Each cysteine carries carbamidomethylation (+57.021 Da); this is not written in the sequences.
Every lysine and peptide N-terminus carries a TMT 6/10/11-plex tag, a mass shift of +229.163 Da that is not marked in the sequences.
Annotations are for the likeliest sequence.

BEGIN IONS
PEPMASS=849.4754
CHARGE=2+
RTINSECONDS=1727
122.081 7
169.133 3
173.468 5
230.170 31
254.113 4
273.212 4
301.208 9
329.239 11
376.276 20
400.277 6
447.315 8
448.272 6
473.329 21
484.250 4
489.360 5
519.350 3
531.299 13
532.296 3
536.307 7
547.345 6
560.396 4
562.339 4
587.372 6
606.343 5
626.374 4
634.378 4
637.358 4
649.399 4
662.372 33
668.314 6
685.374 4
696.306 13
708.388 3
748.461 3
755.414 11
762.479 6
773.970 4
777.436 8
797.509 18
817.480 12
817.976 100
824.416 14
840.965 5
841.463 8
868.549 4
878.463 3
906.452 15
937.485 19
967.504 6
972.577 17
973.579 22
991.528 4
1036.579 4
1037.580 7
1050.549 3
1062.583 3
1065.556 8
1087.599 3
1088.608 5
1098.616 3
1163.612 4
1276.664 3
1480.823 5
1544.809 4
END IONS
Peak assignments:
376.28 → y1 +K
489.36 → y2 +L
560.40 → y3 +A
1036.58 → y7
301.21 → b1 +A
448.27 → b2 +F
547.35 → b3 +V
662.37 → b4 +D
972.58 → y7-CH4SO
1087.60 → y8-CH4SO
273.21 → a1
519.35 → a3
634.38 → a4
817.48 → p-CH4SO++
840.97 → p-NH3++
230.17 → whole tag
841.46 → p-NH3++ 13C
Peptide matches:
#1 AFVDPTMM(ox)ALK, probability 80%
#2 AFVDPTM(ox)MALK, probability 20%

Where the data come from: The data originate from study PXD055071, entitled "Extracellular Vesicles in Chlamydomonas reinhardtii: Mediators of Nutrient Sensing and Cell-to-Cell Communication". The sample under study is from Chlamydomonas reinhardtii. Sample details: material: extracellular vesicles from culture medium. The protein sample was treated with trypsin for digestion. MS instrument: Orbitrap Fusion | fragmentation: HCD.